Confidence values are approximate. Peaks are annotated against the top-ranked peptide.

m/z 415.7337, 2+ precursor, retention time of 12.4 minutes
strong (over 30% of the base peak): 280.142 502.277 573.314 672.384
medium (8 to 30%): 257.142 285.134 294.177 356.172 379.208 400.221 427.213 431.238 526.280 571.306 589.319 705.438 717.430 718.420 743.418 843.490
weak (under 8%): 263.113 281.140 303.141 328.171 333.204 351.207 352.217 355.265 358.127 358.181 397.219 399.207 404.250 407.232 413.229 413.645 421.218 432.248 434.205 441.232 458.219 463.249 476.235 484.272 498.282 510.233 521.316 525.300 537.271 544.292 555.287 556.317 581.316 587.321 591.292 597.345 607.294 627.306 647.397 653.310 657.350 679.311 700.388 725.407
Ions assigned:
280.142,AAH internal
285.134,HF internal
294.177,y2
356.172,AHF internal
379.208,VAAH internal
400.221,b5
413.229,y3-H2O
431.238,y3
502.277,y4
537.271,b6
573.314,y5
672.384,y6
743.418,y7
Sequence: SAVAAHFK
Confidence: probable
Other candidates: none close
Calculated monoisotopic mass: 829.4446 Da | Error: +9.9 ppm | Backbone bonds with an ion: 6 of 7 | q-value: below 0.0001 | From protein: Linoleoyl-CoA desaturase (SAMN05444388_101159, A0A1M6RM28) | Protein positions: 345-352 | Protein's organism: Flavobacterium johnsoniae | Precursor neutral mass: 829.453 Da | Order not fixed by the main ion series: F7-K8

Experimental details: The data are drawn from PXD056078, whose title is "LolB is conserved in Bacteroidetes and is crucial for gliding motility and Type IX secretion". The sample derives from Flavobacterium johnsoniae. The enzyme used for digestion was trypsin. The instrument used was timsTOF Pro.